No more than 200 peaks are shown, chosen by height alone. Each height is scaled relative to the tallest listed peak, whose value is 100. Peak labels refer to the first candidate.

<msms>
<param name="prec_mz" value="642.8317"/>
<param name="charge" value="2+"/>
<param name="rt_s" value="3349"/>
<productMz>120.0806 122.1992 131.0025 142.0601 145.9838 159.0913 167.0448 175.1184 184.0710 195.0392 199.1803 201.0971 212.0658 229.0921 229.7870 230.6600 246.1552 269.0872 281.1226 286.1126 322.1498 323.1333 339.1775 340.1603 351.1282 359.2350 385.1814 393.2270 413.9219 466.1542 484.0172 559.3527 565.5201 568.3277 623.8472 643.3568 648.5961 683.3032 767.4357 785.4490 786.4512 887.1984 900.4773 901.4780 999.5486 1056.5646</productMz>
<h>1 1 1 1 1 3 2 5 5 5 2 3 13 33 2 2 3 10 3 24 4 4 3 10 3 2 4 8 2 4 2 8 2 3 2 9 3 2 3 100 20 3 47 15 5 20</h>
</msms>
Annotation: 175.1184 is y1 +R; 246.1552 is y2 +A; 359.2350 is y3 +I; 559.3527 is y5 +SL; 785.4490 is y7 +PE; 393.2270 is y7 2+; 900.4773 is y8 +D; 999.5486 is y9 +V; 1056.5646 is y10 +G; 229.0921 is b2 +NN; 286.1126 is b3 +G; 385.1814 is b4 +V; 767.4357 is y7-H2O; 212.0658 is b2-NH3; 269.0872 is b3-NH3; 201.0971 is a2; 786.4512 is y7 13C; 901.4780 is y8 13C
ID: NNGVDPESLIAR
Estimated probability: 0.99
Other contenders: -
PTMs: none | Precursor mass error: +1.5 ppm | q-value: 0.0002 | Source protein: Leucine--tRNA ligase (leuS, A0A2K8UFT2) | Protein positions: 620-631 | Species: Candidatus Thiodictyon | Order not shown by the fragments: P6-E7, S8-L9

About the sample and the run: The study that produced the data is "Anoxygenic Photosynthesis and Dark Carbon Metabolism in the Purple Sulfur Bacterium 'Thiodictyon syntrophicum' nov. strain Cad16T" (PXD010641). The sample was prepared from Candidatus Thiodictyon syntrophicum str. Cad16. Experimental condition: strain: Cad16T; genome: GCA_002813775.1; material: cells from in situ dialysis bag culture; medium: autotrophic Pfennig's medium II; setting: Lake Cadagno chemocline, in situ. For digestion, trypsin was used. Data were collected with HCD fragmentation on Q Exactive.